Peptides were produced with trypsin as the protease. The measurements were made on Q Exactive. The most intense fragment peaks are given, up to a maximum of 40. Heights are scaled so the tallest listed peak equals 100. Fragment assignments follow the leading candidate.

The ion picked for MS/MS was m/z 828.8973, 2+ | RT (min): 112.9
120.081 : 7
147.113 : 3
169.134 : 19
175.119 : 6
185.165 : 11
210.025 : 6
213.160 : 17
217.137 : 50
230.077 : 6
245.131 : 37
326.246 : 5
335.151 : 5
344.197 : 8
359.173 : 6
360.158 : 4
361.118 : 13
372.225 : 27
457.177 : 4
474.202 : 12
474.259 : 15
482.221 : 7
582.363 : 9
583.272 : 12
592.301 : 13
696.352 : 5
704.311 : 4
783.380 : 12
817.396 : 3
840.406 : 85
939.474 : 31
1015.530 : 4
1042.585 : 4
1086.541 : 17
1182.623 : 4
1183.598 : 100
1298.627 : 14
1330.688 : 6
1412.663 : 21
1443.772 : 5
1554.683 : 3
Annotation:
  175.119 y1 +R
  335.151 y2 +C[Carbamidomethyl]
  482.221 y3 +F
  583.272 y4 +T
  696.352 y5 +L
  783.380 y6 +S
  840.406 y7 +G
  939.474 y8 +V
  1086.541 y9 +F
  1183.598 y10 +P
  592.301 y10(2+)
  1298.627 y11 +D
  1412.663 y12 +N
  245.131 b2 +IM
  359.173 b3 +N
  474.202 b4 +D
  817.396 b7 +PFV
  457.177 b4-NH3
  217.137 a2
  230.077 internal ND
  344.197 internal PFV
  360.158 internal DPF
  361.118 internal MND
  120.081 imm(F)
Interpretation: IMNDPFVGSLTFC[Carbamidomethyl]R
P(correct): 0.99
Other possibilities: nothing close
PTMs: carbamidomethylation on C13
Formula: C73H113N19O21S2
Precursor error: +0.0 ppm
Intensity explained: 77%
Cleavages seen: 12 of 13
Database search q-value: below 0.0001